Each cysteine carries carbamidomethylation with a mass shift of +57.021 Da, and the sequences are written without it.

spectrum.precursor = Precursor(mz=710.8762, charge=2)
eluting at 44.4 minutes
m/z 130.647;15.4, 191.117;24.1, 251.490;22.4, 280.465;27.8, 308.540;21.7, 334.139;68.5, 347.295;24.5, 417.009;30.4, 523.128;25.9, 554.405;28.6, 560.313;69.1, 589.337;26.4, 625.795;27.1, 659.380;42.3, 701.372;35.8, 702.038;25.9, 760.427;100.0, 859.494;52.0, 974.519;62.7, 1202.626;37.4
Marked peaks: 560.313 -> y5, 659.380 -> y6 +V, 760.427 -> y7 +T, 859.494 -> y8 +V, 974.519 -> y9 +D, 1202.626 -> y11 +DL, 334.139 -> b3 +FAD, 191.117 -> a2
Peptide call: FADLDVTVVQTGR (very high)
Calculated mass: 1419.7358 Da | Error: +1.4 ppm | Cleavages seen: 7 of 12 | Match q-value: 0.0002 | Order not fixed by the main ion series: F1-A2, V9-R13

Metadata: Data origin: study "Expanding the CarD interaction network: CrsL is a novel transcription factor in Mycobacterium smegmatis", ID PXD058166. The material is from Mycolicibacterium smegmatis. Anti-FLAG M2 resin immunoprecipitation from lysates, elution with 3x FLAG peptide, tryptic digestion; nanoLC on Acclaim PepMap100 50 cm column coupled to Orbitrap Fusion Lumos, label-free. Digestion: trypsin. Mass spectrometer: Orbitrap Fusion Lumos. Fragmentation method: HCD.